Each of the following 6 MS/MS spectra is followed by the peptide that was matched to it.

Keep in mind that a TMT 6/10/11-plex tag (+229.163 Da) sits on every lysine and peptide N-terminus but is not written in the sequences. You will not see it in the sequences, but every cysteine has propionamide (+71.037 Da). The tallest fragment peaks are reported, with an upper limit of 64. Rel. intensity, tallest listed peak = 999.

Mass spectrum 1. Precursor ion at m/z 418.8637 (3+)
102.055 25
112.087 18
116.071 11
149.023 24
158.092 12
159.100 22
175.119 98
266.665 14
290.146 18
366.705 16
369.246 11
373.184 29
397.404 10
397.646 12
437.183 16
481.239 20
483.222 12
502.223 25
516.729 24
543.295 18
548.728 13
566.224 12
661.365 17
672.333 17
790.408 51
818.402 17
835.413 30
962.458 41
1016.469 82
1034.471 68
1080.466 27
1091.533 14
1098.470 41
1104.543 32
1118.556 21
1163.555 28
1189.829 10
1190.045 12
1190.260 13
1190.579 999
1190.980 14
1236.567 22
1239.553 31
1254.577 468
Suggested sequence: RCEEM[Oxidation]DR
ID confidence: probable
Lower-ranked matches: none
Peak labels:
y(1)	175.119
y(2)	290.146
y(3)	437.183
y(4)	566.224
b(4)	818.402
b(5)^2+	483.222
b(6)	1080.466
y(1)-NH3	158.092
y(3)-CH4SO	373.184
y(4)-CH4SO	502.223
b(2)-NH3	543.295
b(3)-NH3	672.333
b(6)-CH4SO	1016.469
a(3)	661.365
a(4)	790.408
prec	1254.577
imm E	102.055
imm R-NH3	112.087

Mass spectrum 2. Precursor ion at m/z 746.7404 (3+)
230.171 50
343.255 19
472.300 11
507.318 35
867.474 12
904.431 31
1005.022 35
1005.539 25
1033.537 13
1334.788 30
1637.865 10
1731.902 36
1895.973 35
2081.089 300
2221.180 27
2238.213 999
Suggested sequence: IEEGMDQINKDMK
ID confidence: probable
Lower-ranked matches: none
Peak labels:
y(2)	507.318
y(7)	1334.788
y(10)	1637.865
y(12)	1895.973
b(1)	343.255
b(2)	472.300
b(6)	904.431
b(11)	1731.902
prec	2238.213
cleaved tag	230.171

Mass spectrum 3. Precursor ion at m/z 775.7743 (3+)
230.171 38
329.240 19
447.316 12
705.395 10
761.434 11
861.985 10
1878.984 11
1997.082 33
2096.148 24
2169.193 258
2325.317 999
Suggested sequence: VGAFTVVCKDAEEAK
ID confidence: probable
Lower-ranked matches: none
Peak labels:
y(2)	447.316
y(4)	705.395
y(9)^2+	761.434
y(14)	1997.082
b(1)	329.240
b(13)	1878.984
prec	2325.317
cleaved tag	230.171

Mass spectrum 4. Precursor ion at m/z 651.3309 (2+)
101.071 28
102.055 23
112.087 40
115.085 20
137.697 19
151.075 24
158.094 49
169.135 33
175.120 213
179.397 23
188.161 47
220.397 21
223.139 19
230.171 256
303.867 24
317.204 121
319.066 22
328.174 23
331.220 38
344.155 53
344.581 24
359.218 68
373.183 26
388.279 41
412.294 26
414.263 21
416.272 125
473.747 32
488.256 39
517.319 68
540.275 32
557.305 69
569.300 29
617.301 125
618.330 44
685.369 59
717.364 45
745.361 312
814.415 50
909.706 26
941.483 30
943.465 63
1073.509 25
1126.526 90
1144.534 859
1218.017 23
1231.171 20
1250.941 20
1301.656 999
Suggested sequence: EEEQPVGER
ID confidence: confident
Lower-ranked matches: none
Peak labels:
y(1)	175.120
y(5)	557.305
y(6)	685.369
y(7)	814.415
y(8)	943.465
b(1)	359.218
b(2)	488.256
b(3)	617.301
b(4)	745.361
b(6)	941.483
y(1)-NH3	158.094
y(3)-NH3	344.155
y(5)-NH3	540.275
a(1)	331.220
a(4)	717.364
prec	1301.656
imm Q	101.071
imm E	102.055
imm R-NH3	112.087
cleaved tag	230.171

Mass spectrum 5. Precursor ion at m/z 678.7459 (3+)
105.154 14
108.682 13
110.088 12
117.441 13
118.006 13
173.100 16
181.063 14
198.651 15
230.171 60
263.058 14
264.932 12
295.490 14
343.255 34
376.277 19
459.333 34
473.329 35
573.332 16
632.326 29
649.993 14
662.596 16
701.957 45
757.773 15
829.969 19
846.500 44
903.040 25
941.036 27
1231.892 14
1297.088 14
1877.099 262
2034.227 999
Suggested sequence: LCDSGELVAIKK
ID confidence: probable
Lower-ranked matches: none
Peak labels:
y(1)	376.277
y(4)^2+	459.333
y(9)^2+	701.957
y(11)^2+	846.500
b(1)	343.255
b(3)	632.326
prec	2034.227
cleaved tag	230.171

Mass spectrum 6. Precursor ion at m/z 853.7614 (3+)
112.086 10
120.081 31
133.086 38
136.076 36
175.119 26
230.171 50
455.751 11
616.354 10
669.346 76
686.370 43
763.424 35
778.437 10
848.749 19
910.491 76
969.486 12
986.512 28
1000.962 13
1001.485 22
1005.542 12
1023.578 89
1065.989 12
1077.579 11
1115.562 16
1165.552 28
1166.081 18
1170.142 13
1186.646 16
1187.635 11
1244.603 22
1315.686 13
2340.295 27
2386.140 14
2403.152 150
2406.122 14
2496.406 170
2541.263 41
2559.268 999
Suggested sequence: SLEGFFIYEEEGSGVPGSNRR
ID confidence: confident
Lower-ranked matches: none
Peak labels:
y(1)	175.119
y(6)	686.370
y(10)	986.512
y(11)	1115.562
y(12)	1244.603
b(4)	616.354
b(5)	763.424
b(6)	910.491
b(7)	1023.578
b(8)	1186.646
b(9)	1315.686
y(6)-NH3	669.346
y(10)-NH3	969.486
prec	2559.268
imm R-NH3	112.086
imm F	120.081
imm Y	136.076
cleaved tag	230.171

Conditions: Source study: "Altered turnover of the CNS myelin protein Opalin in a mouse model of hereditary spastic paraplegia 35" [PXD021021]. The sample under study is from Mus musculus. Proteolytic enzyme: trypsin. Mass spectrometer used: LTQ Orbitrap Velos. Multiply charged fragments may be listed at their singly charged m/z, since the data were charge-deconvoluted.